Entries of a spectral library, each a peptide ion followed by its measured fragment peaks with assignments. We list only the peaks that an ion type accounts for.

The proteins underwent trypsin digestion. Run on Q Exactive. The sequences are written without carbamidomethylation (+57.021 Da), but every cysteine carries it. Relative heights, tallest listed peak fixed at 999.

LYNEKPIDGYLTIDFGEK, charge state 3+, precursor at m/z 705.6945
[102.055,34] [imm. E]
[120.081,84] [imm. F]
[129.102,329] [y1-H2O]
[130.086,57] [y1-NH3]
[136.076,999] [imm. Y]
[147.113,100] [y1]
[183.149,88] [int(PI-CO)]
[187.072,40] [int(GE)]
[187.144,111] [int(LT-CO)]
[211.144,34] [int(PI)]
[215.139,43] [int(LT)]
[216.098,54] [int(NE-CO)]
[226.082,37] [int(NE-H2O)]
[235.108,36] [int(DF-CO)]
[244.093,72] [int(NE)]
[249.160,304] [a2]
[258.145,80] [y2-H2O]
[263.102,39] [int(DF)]
[276.156,30] [y2]
[277.155,54] [b2]
[278.114,42] [int(YN)]
[320.124,46] [int(DFG)]
[326.171,62] [int(PID)]
[330.167,55] [int(TID)]
[333.177,127] [y3]
[383.192,36] [int(PIDG)]
[391.197,31] [b3]
[407.157,19] [int(YNE)]
[480.246,261] [y4]
[546.256,47] [int(PIDGY)]
[595.272,167] [y5]
[708.355,110] [y6]
[809.404,153] [y7]
[922.491,73] [y8]
[1193.578,28] [b10]
[1467.728,39] [y13]
P(correct): 0.99